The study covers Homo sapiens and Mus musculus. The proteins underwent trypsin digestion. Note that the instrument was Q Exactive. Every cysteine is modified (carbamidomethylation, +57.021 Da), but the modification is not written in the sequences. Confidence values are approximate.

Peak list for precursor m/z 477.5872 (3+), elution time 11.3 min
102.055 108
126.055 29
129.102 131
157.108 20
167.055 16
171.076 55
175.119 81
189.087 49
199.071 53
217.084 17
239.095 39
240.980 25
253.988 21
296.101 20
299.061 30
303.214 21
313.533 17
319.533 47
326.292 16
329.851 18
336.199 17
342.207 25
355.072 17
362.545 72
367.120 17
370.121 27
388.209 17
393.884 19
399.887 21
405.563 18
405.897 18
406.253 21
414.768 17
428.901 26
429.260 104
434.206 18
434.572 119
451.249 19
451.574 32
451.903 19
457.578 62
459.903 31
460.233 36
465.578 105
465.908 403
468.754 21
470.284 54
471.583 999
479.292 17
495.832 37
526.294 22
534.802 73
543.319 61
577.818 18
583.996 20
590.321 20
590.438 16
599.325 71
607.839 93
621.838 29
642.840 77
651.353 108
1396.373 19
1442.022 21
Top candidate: ESEEQKRNRVR
Confidence: 0.99
Could also be: none in contention
Modifications: none
Intensity explained: 56%
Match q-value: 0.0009
Precursor neutral mass: 1429.740 Da
Ions assigned: [(471.583, "precursor-H2O+++"), (434.572, "y10+++"), (102.055, "a1"), (651.353, "y10++"), (607.839, "y9++"), (175.119, "y1"), (642.840, "y10-NH3++"), (534.802, "y8-NH3++"), (362.545, "y8+++"), (599.325, "y9-NH3++"), (543.319, "y8++"), (470.284, "y7-NH3++"), (199.071, "b2-H2O"), (189.087, "a2"), (342.207, "y5-NH3++"), (406.253, "y6-NH3++"), (157.108, "y1-H2O"), (405.897, "y9+++ iso1"), (405.563, "y9+++"), (217.084, "b2"), (414.768, "y6++")]